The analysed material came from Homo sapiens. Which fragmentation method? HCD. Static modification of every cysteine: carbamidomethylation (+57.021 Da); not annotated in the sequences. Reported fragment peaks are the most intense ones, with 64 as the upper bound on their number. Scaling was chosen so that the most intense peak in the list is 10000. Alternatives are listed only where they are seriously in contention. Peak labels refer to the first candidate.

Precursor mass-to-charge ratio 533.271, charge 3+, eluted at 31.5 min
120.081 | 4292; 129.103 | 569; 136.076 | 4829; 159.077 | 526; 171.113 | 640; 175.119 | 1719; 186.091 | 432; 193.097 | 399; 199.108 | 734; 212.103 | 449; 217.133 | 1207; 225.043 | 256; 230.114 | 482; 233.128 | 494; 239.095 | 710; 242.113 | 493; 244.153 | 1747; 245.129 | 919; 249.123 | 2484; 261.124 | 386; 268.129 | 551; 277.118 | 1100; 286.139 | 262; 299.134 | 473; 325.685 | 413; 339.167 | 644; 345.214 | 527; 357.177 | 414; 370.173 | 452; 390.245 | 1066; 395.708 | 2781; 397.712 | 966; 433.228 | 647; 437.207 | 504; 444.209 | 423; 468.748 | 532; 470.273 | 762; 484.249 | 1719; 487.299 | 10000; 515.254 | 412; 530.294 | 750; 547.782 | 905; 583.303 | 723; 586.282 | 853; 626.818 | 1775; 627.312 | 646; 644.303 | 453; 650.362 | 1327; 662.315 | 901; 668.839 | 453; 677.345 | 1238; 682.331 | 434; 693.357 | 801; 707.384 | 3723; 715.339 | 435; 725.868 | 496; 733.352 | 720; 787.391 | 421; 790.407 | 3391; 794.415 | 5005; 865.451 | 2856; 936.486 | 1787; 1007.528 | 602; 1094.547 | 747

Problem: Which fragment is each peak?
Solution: immonium F (120.081), immonium Y (136.076), int SA (159.077), int PT-CO (171.113), y1 (175.119), int PT (199.108), int ASA-H2O (212.103), a2 (217.133), int ASA (230.114), int YP-CO (233.128), y4++ (244.153), b2 (245.129), int YP (261.124), int PTS-H2O (268.129), int PTS (286.139), y5++ (325.685), int PTSA (357.177), y3 (390.245), y7++ (397.712), y8++ (433.228), int PTSAS (444.209), y9++ (468.748), y4-NH3 (470.273), y15+++ (484.249), y4 (487.299), y11++ (547.782), y12++ (583.303), y13++ (626.818), b7-H2O (644.303), y5 (650.362), b7 (662.315), y14++ (677.345), y6 (707.384), b8-H2O (715.339), y15++ (725.868), b8 (733.352), y7 (794.415), y8 (865.451), y9 (936.486), y10 (1007.528)

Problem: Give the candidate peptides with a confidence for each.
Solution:
1. FPTSASAAASGYPSKR, probability 99%